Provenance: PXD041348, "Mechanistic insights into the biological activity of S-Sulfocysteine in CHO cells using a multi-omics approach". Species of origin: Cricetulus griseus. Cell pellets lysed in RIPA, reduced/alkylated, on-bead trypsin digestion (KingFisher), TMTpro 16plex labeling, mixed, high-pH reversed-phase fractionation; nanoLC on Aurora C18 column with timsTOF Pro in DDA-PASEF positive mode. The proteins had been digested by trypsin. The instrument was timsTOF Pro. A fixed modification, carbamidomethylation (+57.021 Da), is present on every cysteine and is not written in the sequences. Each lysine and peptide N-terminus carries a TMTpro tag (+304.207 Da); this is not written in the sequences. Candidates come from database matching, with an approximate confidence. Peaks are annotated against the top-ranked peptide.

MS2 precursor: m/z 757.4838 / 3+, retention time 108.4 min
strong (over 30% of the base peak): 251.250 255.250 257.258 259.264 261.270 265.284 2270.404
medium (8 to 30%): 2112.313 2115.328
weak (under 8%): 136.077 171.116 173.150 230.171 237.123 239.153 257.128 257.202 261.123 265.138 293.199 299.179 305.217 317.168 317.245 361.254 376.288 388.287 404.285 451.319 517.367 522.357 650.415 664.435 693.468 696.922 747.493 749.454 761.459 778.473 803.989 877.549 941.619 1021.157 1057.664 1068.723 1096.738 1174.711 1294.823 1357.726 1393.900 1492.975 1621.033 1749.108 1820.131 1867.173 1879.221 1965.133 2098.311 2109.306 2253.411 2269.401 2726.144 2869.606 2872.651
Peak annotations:
- 451.32: y1
- 522.36: y2
- 650.42: y3
- 778.47: y4
- 877.55: y5
- 1174.71: y8
- 1867.17: y11
- 404.29: b1
- 517.37: b2
- 664.44: b3
- 1096.74: b4
- 1393.90: b7
- 1492.98: b8
- 1621.03: b9
- 1820.13: b11
- 376.29: a1
- 305.22: tag ion
Best match: VIFKPTVVQQAK
Assignment confidence: fairly confident, 90%
Other candidates: none close
Modifications: only the fixed ones
Monoisotopic mass: 2269.4344 Da
Error: -2.1 ppm
Bond coverage: 9 of 11
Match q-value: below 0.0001
Residues the ladder does not order: P5-V7